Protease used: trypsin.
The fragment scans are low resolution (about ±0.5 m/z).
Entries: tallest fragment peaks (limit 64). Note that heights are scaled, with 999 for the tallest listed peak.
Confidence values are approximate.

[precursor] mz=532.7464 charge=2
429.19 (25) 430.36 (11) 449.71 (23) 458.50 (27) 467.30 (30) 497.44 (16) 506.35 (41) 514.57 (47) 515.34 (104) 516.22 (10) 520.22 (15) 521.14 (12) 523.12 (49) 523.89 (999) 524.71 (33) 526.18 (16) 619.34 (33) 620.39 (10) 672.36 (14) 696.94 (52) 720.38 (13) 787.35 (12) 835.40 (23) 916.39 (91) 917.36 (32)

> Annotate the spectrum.
y5 at 619.34, y7 at 835.40, b4-NH3 at 429.19, b8-NH3 at 916.39, b5-H2O or y4-NH3 at 515.34, precursor-H2O++ at 523.89, y5 iso1 at 620.39, b8-NH3 iso1 at 917.36

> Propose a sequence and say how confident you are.
QTDTSRDEL
Estimated probability: 99%

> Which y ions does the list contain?
y5 and y7.